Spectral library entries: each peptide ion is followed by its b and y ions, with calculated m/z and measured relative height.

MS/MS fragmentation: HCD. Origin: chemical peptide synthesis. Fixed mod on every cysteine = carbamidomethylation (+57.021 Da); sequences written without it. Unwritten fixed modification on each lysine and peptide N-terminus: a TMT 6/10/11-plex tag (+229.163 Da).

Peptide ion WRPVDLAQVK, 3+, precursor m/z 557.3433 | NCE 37
286.679 7% b2 2+
376.276 38% y1
384.740 2% b4 2+
416.250 3% b1
442.253 100% b5 2+
475.344 33% y2
498.795 11% b6 2+
534.314 13% b7 2+
572.351 4% b2
598.343 27% b8 2+
603.403 22% y3
627.890 2% y9 2+
647.877 5% b9 2+
674.440 17% y4
768.472 1% b4
787.524 28% y5
883.499 13% b5
902.551 4% y6
996.583 4% b6
1067.620 7% b7
1098.672 5% y8
1195.678 6% b8
1294.747 3% b9

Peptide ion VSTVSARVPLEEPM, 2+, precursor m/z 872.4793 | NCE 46
150.058 20% y1
247.111 100% y2
329.239 64% b1
416.271 45% b2
465.782 29% b7 2+
517.318 61% b3
616.387 55% b4
684.906 7% b11 2+
703.419 42% b5
715.333 4% y6
774.456 28% b6
930.557 5% b7
1041.540 5% y9
1128.572 3% y10
1415.720 4% y13

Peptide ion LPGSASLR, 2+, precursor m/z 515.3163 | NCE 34
175.119 30% y1
288.203 2% y2
343.254 73% b1
344.193 4% y7 2+
375.235 1% y3
497.328 2% b3
533.304 1% y5
584.361 6% b4
590.326 4% y6
655.398 10% b5
687.378 100% y7
742.430 18% b6
855.514 7% b7

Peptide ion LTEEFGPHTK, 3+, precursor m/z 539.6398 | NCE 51
307.695 9% y3 2+
343.254 67% b1
376.276 64% y1
444.302 51% b2
458.266 3% y6 2+
477.323 100% y2
573.345 91% b3
614.382 17% y3
702.387 86% b4
711.435 6% y4
768.457 2% y5
849.456 13% b5
906.477 13% b6

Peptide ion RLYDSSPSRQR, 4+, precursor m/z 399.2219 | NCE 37
175.119 36% y1
193.639 15% b1 2+
215.126 1% y5 3+
230.143 3% y3 2+
244.137 1% y6 3+
250.181 4% b2 2+
273.659 2% y4 2+
303.178 13% y2
322.185 18% y5 2+
331.713 9% b3 2+
365.701 11% y6 2+
386.271 3% b1
389.226 100% b4 2+
409.217 68% y7 2+
431.237 2% b9 3+
432.742 25% b5 2+
459.279 2% y3
466.731 29% y8 2+
473.923 3% b10 3+
476.258 33% b6 2+
546.311 2% y4
548.263 14% y9 2+
568.301 6% b8 2+
604.805 8% y10 2+
643.363 4% y5
777.446 4% b4
864.478 3% b5
951.510 3% b6

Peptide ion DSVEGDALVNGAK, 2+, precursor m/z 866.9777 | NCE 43
345.197 72% b1
376.276 45% y1
432.229 64% b2
447.313 19% y2
504.334 33% y3
531.298 34% b3
618.377 39% y4
660.340 33% b4
717.446 16% y5
830.530 8% y6
832.389 100% b6
901.567 13% y7
903.426 55% b7
1016.510 30% b8
1073.615 5% y9
1115.578 9% b9
1202.658 4% y10
1229.621 3% b10
1388.758 3% y12

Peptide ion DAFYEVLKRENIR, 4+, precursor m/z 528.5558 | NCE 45
175.119 63% y1
288.203 6% y2
344.198 6% y5 2+
345.197 70% b1
348.887 2% y6 3+
402.246 17% y3
416.234 97% b2
419.605 23% y8 3+
531.289 13% y4
563.303 100% b3
565.996 2% y11 3+
589.675 16% y12 3+
608.673 5% b11 3+
628.904 4% y8 2+
646.368 6% b12 3+
693.425 6% y9 2+
712.913 3% b8 2+
726.366 31% b4
774.957 7% y10 2+
848.491 4% y11 2+
855.409 26% b5
954.477 6% b6